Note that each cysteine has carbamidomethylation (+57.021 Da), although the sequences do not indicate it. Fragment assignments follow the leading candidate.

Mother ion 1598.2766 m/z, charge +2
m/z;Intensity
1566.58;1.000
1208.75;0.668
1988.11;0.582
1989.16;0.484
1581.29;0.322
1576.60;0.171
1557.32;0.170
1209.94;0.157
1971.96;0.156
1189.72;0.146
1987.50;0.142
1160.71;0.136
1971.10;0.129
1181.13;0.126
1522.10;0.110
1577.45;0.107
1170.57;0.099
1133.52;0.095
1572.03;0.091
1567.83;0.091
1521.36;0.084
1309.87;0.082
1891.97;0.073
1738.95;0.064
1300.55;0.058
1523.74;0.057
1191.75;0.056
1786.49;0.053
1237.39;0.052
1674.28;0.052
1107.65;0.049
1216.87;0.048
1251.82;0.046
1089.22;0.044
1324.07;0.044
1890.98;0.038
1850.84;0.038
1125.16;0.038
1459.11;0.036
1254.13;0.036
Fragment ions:
m/z 1107.65: y10
m/z 1208.75: y11 +T
m/z 1523.74: y14 +ISD
m/z 1738.95: y16 +SQ
m/z 1133.52: y20²⁺
m/z 1189.72: y21²⁺ +I
m/z 1254.13: y22²⁺ +E
m/z 1521.36: y26²⁺
m/z 1216.87: b9
m/z 1988.11: b16
m/z 1191.75: y11-NH3
m/z 1309.87: y23-H2O²⁺
m/z 1971.10: b16-NH3
m/z 1209.94: y11 M+1
m/z 1971.96: b16-NH3 M+1
m/z 1989.16: b16 M+1
Rank 1: [Delta:H(2)C(2)]-QLYEEEIRELQSQISDTSVVLSMDNSR (unlikely, 35%); else another sequence or form (likely, 65%)
Precursor neutral mass: 3194.539 Da

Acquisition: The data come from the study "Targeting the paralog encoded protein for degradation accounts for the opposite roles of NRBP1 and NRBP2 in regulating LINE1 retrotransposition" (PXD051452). The sample was taken from Homo sapiens. Sample details: strain: MCF-7; material: cells; extract: immunoprecipitate, in-gel trypsin digest. Proteins were proteolysed with trypsin. Expect fragment mass errors of up to 0.5 m/z.